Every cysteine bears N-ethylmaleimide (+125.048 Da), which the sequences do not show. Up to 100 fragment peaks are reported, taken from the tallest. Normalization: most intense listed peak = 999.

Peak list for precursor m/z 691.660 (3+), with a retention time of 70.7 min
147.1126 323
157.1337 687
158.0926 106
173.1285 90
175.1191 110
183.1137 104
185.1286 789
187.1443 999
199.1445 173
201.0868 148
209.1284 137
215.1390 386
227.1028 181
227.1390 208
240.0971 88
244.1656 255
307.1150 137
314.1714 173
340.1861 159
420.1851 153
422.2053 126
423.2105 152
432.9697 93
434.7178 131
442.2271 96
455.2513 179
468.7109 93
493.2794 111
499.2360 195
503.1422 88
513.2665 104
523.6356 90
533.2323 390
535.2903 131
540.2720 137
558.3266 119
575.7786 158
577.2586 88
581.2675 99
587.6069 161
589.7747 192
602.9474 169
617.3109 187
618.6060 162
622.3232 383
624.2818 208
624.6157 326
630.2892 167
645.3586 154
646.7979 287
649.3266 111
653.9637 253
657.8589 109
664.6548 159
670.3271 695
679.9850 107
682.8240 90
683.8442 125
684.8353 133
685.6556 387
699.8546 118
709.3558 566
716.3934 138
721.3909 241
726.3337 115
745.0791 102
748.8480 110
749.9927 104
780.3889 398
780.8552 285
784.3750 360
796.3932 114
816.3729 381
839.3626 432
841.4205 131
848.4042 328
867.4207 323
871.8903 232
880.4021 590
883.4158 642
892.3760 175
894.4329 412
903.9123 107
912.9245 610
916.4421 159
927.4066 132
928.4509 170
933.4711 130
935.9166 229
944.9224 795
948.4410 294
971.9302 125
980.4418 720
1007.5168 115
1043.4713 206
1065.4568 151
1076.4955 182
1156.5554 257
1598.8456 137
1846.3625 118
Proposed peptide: LAEQAERYDEM[+15.9949]VEAM[+15.9949]KK (confident)
Mods: oxidation on M11 and oxidation on M15; Elemental formula: C86H141N23O32S2; Theoretical neutral mass: 2071.9554 Da; Residues whose order the peaks leave open: E6-D9, A14-K16
Ion assignments:
147.1126 y1
493.2794 y4
622.3232 y5
721.3909 y6
434.7178 y7++
499.2360 y8++
780.8552 y12++
816.3729 y13++
880.4021 y14++
944.9224 y15++
630.2892 y15+++
980.4418 y16++
653.9637 y16+++
185.1286 b2
314.1714 b3
442.2271 b4
513.2665 b5
1076.4955 b9
726.3337 b12++
558.3266 y5-CH4SO
933.4711 y8-CH4SO
784.3750 y13-CH4SO++
848.4042 y14-CH4SO++
871.8903 y14-NH3++
912.9245 y15-CH4SO++
935.9166 y15-H2O++
948.4410 y16-CH4SO++
971.9302 y16-NH3++
157.1337 a2
670.3271 parent-CH4SO+++
685.6556 parent-H2O+++

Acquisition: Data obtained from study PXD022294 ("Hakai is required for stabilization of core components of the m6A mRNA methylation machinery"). Species of origin: Drosophila melanogaster. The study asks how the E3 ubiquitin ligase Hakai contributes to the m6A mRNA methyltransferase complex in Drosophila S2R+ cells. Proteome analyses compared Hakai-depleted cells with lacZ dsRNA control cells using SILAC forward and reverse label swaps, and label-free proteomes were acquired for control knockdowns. The sample: strain: S2R+; material: cells; genotype: control knockdown (lacZ dsRNA). Cleavage enzyme: trypsin. Instrument = Q Exactive Plus; fragmentation = HCD.